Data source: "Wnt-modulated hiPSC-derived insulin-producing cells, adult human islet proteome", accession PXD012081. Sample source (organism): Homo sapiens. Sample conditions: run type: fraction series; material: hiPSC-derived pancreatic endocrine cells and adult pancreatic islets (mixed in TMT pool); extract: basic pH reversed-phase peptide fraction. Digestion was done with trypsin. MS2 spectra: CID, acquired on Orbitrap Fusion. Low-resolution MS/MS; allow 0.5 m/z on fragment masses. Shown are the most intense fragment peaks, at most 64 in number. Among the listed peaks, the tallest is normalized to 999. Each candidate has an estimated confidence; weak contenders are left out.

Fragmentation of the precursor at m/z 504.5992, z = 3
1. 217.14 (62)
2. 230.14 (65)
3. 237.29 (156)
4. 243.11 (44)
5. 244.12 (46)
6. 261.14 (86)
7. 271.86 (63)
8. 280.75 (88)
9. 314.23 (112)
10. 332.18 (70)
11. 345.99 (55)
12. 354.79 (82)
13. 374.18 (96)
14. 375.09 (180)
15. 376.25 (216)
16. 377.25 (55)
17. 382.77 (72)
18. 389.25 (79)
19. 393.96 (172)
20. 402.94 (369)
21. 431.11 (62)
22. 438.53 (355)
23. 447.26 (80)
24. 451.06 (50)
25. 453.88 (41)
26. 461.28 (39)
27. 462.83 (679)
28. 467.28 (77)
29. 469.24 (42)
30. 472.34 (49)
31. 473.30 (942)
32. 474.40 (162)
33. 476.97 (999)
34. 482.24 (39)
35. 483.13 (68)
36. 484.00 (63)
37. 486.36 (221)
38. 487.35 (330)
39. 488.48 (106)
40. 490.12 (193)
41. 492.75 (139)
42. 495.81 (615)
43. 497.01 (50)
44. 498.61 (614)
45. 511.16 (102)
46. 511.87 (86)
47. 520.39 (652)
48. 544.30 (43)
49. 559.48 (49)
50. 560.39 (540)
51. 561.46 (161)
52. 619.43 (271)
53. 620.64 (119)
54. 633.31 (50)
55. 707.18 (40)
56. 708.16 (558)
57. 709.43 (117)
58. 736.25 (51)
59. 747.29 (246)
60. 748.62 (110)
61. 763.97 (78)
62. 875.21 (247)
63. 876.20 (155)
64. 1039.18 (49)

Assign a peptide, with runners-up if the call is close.
(+229.16)-SEDM(+15.99)PFSPK(+229.16) - very strong

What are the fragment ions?
237.29 is y2 2+ | 280.75 is y3 2+ | 376.25 is y1 | 377.25 is y1 isotope | 402.94 is y5 2+ | 473.30 is y2 | 474.40 is y2 isotope | 476.97 is b6 2+ | 498.61 is parent-H2O 3+ | 511.16 is b7-H2O 2+ | 520.39 is b7 2+ | 560.39 is y3 | 561.46 is y3 isotope | 708.16 is b4

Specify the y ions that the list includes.
y1, y2, y3 and y5.

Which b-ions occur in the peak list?
b4, b6 and b7.

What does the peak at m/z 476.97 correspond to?
m/z 476.97 is b6 2+: the first 6 residues (SEDMPF), charge 2+.